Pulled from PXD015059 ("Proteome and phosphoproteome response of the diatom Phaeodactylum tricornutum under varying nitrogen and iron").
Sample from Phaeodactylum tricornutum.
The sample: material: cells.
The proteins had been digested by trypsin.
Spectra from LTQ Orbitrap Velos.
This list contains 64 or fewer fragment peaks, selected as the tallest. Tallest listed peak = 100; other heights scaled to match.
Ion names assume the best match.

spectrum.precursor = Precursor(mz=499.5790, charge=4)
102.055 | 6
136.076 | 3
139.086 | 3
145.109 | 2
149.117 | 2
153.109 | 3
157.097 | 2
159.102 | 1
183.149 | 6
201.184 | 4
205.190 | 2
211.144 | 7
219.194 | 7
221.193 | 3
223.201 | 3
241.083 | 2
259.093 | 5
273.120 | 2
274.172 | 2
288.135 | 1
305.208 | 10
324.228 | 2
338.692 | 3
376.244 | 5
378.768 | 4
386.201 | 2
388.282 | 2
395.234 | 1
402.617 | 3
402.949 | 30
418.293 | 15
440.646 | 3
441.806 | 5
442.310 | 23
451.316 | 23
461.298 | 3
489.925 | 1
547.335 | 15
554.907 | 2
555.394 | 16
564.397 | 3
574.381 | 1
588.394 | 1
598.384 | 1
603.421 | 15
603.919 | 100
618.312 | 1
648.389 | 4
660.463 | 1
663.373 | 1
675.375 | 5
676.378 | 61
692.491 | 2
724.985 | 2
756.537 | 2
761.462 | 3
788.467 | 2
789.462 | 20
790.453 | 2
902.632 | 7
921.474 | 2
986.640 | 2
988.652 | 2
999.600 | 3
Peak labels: 451.32 = y1 +K[+304.2054], 442.31 = y2²⁺ +K[+304.2054], 555.39 = y4²⁺ +LI, 603.92 = y5²⁺ +P, 402.95 = y5³⁺, 660.46 = y6²⁺ +L, 440.65 = y6³⁺, 724.99 = y7²⁺ +E, 418.29 = b1 +[+304.2054]-I, 547.34 = b2 +E, 676.38 = b3 +E, 789.46 = b4 +L, 999.60 = b6 +PL, 648.39 = a3, 761.46 = a4, 183.15 = internal LP-CO, 211.14 = internal LP, 241.08 = internal EE-H2O, 259.09 = internal EE, 324.23 = internal LPL, 102.06 = imm(E)
Candidates, best first:
* [+304.2054]-IEELPLIK[+304.2054]K[+304.2054] - 99%
Mods: an iTRAQ 8-plex tag on the N-terminus, an iTRAQ 8-plex tag on K8 and an iTRAQ 8-plex tag on K9
Formula: C72[13C]21H163N20[15N]3O23
Theoretical neutral mass: 1994.2908 Da
Precursor error: -1.9 ppm
Share of listed intensity explained: 73%
Cleavages seen: 8 of 8
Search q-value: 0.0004
Species: Phaeodactylum tricornutum
Order not shown by the fragments: none